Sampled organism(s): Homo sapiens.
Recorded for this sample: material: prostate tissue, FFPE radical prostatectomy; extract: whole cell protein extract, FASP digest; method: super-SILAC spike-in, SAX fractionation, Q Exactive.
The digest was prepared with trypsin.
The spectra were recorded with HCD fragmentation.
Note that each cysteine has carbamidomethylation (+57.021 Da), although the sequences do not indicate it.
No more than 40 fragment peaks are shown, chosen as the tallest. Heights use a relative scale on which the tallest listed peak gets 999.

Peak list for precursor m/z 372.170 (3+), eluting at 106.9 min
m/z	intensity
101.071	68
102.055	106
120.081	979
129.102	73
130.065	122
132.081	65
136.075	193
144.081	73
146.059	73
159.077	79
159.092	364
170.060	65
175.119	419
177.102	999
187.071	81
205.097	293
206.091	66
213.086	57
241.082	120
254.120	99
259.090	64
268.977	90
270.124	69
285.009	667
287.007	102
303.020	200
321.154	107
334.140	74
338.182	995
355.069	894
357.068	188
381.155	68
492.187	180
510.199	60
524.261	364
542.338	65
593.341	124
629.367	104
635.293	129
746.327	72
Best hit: GFEEQWYR (confidence 99%)
PTMs: none; Elemental formula: C52H67N13O15; Calculated monoisotopic mass: 1113.4880 Da; Matched intensity: 60%; Bonds covered: 5 of 7
Explained peaks: a2 (177.102), y2 (338.182), imm(F) (120.081), y1 (175.119), y3 (524.261), imm(W) (159.092), b2 (205.097), imm(Y) (136.075), y4-17 (635.293), internal-EE-18 (241.082), y2-17 (321.154), imm(E) (102.055), y3-17(2+) (254.120), b3 (334.140), imm(Q) (101.071), internal-EE (259.090)